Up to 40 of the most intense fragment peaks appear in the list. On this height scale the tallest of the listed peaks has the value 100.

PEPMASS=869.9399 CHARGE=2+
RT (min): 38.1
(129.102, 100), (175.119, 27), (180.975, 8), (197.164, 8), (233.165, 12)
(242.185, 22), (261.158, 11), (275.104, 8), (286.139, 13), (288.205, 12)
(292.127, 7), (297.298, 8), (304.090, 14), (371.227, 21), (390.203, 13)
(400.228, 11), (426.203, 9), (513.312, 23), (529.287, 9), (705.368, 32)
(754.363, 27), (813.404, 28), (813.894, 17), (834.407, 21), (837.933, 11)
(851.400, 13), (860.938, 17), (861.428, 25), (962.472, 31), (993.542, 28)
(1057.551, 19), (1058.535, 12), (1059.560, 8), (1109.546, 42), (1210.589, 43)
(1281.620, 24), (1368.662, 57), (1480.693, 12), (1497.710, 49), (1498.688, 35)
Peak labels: 175.119 -> y1 +R, 288.205 -> y2 +L, 705.368 -> y6, 834.407 -> y7 +E, 962.472 -> y8 +Q, 1109.546 -> y9 +F, 1210.589 -> y10 +T, 1281.620 -> y11 +A, 1368.662 -> y12 +S, 1497.710 -> y13 +E, 813.404 -> y14^2 +K, 242.185 -> b2 +IK, 371.227 -> b3 +E, 1480.693 -> y13-NH3, 860.938 -> p-H2O^2, 861.428 -> p-NH3^2
Possible peptides: {"IKESATFQEGMQTLR": "very high"}
Molecular formula: C74H123N21O25S; Calculated monoisotopic mass: 1737.8720 Da; Precursor mass error: -3.9 ppm; Explained intensity: 52%; Measured neutral mass: 1737.865 Da

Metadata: The sample is from Maribacter sp. MAR_2009_72. The protease used was trypsin. Instrument and fragmentation method: Q Exactive HF, HCD.